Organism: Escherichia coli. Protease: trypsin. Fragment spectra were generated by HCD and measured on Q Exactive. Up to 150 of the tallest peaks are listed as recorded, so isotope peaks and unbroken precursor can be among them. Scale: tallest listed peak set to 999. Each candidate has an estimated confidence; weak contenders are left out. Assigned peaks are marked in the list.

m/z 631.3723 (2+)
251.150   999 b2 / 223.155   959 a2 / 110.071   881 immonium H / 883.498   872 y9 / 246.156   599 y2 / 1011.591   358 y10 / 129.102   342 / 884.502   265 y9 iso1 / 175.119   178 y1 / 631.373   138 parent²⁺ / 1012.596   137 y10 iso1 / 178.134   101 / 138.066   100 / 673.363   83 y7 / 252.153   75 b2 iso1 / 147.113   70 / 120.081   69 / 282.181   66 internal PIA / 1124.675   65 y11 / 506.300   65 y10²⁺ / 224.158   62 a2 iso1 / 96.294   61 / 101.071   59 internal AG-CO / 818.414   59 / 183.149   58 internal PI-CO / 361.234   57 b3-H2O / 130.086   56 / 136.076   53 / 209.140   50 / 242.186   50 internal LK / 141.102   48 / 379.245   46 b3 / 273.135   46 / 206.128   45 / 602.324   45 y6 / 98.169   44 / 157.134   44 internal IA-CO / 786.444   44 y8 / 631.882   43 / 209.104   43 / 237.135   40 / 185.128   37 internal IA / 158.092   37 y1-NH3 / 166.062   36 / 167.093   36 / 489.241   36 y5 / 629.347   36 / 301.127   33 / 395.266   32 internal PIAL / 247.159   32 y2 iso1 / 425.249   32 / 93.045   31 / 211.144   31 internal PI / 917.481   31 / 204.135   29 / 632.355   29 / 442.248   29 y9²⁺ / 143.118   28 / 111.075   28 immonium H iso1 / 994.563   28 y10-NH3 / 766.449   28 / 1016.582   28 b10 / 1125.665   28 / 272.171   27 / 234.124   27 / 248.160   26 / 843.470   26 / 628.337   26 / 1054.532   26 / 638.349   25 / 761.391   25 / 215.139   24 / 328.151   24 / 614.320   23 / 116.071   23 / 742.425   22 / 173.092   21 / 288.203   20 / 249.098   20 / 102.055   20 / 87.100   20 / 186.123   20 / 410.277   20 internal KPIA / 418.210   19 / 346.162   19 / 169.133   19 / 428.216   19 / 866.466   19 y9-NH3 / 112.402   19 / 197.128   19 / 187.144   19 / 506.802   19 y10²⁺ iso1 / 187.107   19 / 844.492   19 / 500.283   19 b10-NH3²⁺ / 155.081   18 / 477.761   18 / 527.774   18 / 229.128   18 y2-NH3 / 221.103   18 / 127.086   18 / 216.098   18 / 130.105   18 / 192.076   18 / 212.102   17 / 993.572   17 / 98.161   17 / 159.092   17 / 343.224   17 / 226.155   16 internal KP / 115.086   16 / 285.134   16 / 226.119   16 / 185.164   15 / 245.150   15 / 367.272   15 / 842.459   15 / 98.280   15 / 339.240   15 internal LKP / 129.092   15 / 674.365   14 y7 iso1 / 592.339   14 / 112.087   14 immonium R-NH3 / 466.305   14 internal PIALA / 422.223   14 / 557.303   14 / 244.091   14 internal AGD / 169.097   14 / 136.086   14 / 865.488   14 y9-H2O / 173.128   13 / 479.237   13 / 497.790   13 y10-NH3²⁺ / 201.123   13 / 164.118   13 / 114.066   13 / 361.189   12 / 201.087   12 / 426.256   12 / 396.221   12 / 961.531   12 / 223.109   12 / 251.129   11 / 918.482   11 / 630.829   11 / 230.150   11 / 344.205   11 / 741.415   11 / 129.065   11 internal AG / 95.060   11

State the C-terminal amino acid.
R = arginine.

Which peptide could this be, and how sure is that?
HLKPIALAGDAR
Confidence: 99%